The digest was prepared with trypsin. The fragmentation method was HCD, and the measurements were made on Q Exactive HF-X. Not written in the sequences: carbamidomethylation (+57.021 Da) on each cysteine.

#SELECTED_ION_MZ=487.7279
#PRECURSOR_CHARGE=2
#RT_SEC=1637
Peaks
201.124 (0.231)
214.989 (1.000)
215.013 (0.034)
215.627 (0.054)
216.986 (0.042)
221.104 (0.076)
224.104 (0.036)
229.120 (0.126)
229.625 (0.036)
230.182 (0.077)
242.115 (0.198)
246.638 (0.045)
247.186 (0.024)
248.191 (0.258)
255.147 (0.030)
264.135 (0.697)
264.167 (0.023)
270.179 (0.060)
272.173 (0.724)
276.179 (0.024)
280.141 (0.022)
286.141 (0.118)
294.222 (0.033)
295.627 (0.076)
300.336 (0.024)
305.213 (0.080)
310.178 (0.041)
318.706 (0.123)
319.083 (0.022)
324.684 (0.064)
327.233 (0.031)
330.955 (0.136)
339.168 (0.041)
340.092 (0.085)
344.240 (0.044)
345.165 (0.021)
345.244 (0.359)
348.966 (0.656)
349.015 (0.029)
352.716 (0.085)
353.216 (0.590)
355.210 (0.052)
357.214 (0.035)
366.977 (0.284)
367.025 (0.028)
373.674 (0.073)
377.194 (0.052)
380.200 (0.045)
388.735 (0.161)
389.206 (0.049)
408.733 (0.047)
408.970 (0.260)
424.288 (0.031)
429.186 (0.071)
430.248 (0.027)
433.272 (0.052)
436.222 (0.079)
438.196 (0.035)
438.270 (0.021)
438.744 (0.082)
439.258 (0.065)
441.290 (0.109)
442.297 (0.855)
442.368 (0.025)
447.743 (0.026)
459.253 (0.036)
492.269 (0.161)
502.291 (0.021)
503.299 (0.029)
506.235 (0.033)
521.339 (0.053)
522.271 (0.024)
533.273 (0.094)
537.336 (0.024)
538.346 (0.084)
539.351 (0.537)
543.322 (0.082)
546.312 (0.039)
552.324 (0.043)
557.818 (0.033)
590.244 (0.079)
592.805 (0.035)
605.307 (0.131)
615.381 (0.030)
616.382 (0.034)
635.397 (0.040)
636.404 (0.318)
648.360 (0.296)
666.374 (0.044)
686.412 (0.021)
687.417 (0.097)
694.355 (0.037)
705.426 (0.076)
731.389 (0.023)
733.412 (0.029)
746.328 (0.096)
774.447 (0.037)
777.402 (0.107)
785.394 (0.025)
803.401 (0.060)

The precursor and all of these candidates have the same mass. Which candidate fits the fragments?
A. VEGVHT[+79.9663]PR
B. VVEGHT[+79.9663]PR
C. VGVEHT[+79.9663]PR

(A)

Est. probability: 99%
Fragment annotation:
ion	m/z
y2+	272.173
y4+	590.244
y4++	295.627
y5++	345.165
y6+	746.328
y6++	373.674
y7++	438.196
b2+	229.120
b3+	286.141
b5+	522.271
y2-NH3+	255.147
y3-H3PO4+	355.210
y4-H3PO4+	492.269
y4-H3PO4++	246.638
y6-H3PO4+	648.360
y6-H3PO4++	324.684
y7-H3PO4+	777.402
y7-H3PO4++	389.206
y7-H2O++	429.186
b6-H3PO4+	605.307
a2+	201.124
precursor-H3PO4++	438.744